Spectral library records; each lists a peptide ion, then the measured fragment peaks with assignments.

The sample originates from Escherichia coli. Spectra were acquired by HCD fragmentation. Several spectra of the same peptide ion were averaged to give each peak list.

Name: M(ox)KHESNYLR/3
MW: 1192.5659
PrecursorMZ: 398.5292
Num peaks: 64
84.045 46 imm E-H2O
84.081 42 imm K-NH3
86.061 23
86.097 65 imm L/I
87.056 11 imm N
88.040 8
101.071 14
102.055 54 imm E
110.072 100 imm H
112.087 10 imm R-NH3
115.087 7
120.081 13
129.102 56
130.050 6
130.086 9
136.076 56 imm Y
141.066 5
147.113 11
156.077 17
158.092 10 y1-NH3+
159.076 6
175.119 80 y1+
185.056 7
191.118 9
207.102 7 b3++
225.098 7
226.137 7 y3++
231.124 11
239.150 5
247.117 13
257.625 6
271.176 6 y2-NH3+
271.623 5 b4++
276.139 7 b2+
283.139 7
288.203 64 y2+
304.162 10
306.645 6
315.139 9 b5++
322.642 6
331.648 7
365.517 7
368.188 6
371.193 7
371.522 15
375.175 11
377.196 18 prec-CH4SO+++
382.948 6
392.525 7 prec-H2O+++
392.855 10 prec-NH3+++
395.187 9 b3-H2O+
413.195 9 b3+
451.266 61 y3+
459.724 12 y7++
461.250 5
498.303 7
505.741 6
514.258 12
548.282 8 y4-NH3+
565.311 26 y4+
578.270 7
612.283 12
652.341 22 y5+
781.382 12 y6+
Chance of being right: 99%